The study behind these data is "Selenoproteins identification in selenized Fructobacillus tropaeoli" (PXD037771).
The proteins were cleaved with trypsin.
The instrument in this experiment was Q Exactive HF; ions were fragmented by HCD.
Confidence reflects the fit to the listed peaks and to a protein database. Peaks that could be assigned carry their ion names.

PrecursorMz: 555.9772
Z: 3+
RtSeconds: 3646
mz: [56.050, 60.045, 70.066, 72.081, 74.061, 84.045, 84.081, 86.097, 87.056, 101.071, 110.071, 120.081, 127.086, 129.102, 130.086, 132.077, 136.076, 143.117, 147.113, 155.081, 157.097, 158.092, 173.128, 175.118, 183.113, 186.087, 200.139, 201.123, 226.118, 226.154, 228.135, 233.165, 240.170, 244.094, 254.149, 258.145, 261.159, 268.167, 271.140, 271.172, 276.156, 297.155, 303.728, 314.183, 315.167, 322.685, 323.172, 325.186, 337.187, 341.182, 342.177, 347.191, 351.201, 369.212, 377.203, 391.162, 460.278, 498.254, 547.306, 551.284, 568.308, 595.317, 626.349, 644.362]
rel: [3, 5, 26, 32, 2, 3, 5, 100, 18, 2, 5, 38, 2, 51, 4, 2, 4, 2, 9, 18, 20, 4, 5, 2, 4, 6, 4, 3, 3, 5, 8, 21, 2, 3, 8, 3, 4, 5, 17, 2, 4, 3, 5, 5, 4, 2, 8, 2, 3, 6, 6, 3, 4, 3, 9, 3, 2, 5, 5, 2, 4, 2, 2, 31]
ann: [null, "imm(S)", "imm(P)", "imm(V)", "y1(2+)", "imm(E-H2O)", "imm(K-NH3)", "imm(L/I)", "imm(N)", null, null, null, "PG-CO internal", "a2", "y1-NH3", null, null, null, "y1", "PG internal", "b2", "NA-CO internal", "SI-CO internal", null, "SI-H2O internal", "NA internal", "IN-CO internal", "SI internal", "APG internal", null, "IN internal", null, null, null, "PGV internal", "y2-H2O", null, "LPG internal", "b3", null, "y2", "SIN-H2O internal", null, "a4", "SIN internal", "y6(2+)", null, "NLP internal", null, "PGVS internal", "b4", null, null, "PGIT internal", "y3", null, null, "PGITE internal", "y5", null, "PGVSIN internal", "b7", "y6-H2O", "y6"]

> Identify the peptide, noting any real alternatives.
GVNAPGVSINLPGITEK
Estimated confidence: secure, 99%
Competing matches: none close

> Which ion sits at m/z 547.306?
m/z 547.306: y5, the last 5 residues (GITEK), charge 1+.

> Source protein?
Pyruvate kinase (FTRO_0020520, A0A3F3GXP2), residues 158 to 174.

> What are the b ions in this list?
b2, b3, b4 and b7.

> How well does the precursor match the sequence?
Theoretical m/z 555.9772; mass error 0.0 ppm.